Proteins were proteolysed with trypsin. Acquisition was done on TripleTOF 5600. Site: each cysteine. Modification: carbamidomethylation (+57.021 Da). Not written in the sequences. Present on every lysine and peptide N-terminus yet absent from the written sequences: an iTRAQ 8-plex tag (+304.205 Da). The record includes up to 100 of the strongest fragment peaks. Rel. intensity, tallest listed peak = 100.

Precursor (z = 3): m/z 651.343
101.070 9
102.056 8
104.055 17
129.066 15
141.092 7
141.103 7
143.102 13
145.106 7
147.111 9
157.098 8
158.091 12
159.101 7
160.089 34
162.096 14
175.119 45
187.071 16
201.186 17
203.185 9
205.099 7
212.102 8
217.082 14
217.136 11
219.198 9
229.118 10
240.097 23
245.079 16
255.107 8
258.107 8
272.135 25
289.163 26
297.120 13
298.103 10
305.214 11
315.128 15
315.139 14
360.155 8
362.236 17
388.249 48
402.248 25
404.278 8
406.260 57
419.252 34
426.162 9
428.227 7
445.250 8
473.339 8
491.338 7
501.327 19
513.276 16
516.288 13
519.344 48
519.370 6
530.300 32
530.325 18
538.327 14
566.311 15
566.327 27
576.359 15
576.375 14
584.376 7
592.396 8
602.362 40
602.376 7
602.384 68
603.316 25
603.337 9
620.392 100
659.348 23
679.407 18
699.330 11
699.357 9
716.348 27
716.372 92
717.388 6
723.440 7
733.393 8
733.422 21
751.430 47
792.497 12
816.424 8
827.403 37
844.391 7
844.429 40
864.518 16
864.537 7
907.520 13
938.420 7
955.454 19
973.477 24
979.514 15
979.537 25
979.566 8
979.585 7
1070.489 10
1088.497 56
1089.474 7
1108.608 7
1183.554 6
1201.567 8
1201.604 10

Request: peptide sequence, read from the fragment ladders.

Since the precursor at m/z 651.343 has charge 3+, its neutral mass is 1951.007 Da.

Starting from water plus a proton (19.018), the y series reads from the C-terminus:
y1 175.119: +156.101 = R
y2 289.163: +114.044 = N
y3 402.248: +113.085 = L/I
y4 530.300: +128.052 = Q
y5 659.348: +129.048 = E
y6 716.372: +57.024 = G
y7 844.429: +128.057 = Q
y8 973.477: +129.048 = E
y9 1088.497: +115.020 = D
Mass difference, last y ion to MH+: 863.52 = unidentified residues

Take a proton (1.007) as the start and read the b series from the N-terminus:
b1 406.260: +405.253 = T with the terminal +304.21
b2 519.344: +113.084 = L/I
b3 620.392: +101.048 = T
b4 751.430: +131.038 = M
b5 864.518: +113.088 = L/I
b6 979.537: +115.019 = D

Peptide match TITMLDEQGEQLNR; calc. mass 1950.999 Da. The steps do not tell L from I, so the letters chosen there are not shown by the ladders.

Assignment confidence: highly likely
Assigned peaks: b3 620.392, y6 716.372, b3-H2O 602.384, b1 406.260, y9 1088.497, b2 519.344, b4 751.430, y1 175.119, y7 844.429, y7-NH3 827.403, y4 530.300, y2 289.163, y3 402.248, y2-NH3 272.135, b6 979.537, y8 973.477, EQ-H2O internal 240.097, y5 659.348, b4-H2O 733.422, y8-H2O 955.454, imm. M 104.055, GE internal 187.071, b5 864.518, DE internal 245.079, y4-NH3 513.276, EQG internal 315.128, DE-CO internal 217.082, EQG-H2O internal 297.120, y1-NH3 158.091, tag ion 305.214, LD internal 229.118, y9-H2O 1070.489, imm. Q 101.070, EQ internal 258.107, a3 592.396, imm. E 102.056, a4 723.440